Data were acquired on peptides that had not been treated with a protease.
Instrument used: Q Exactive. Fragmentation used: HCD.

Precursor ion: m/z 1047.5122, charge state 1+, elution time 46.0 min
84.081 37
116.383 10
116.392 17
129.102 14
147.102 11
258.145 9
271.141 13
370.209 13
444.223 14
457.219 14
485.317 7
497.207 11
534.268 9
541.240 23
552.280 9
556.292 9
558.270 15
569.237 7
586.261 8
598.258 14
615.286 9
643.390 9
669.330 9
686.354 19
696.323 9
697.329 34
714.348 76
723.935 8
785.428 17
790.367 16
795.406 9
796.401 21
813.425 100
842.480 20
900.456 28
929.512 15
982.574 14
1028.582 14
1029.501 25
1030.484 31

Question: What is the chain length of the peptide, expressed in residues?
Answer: 9 amino acid residues.

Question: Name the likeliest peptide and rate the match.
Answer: KEWNGVVSE (almost certain, 99%)

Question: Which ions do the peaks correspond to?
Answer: b7 at 813.425, b6 at 714.348, K-NH3 immonium at 84.081, b6-NH3 at 697.329, prec-NH3 at 1030.484, b8 at 900.456, prec-H2O at 1029.501, b4-NH3 at 541.240, b7-NH3 at 796.401, a7 at 785.428, y7 at 790.367, b4 at 558.270, internal-WNGV at 457.219, b3 at 444.223, b5-NH3 at 598.258, internal-NGV at 271.141, internal-NGVV at 370.209, b5 at 615.286, b2 at 258.145, b7-H2O at 795.406

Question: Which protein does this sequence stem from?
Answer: DNA ligase 1 (LIG1, P18858), residues 40 to 48.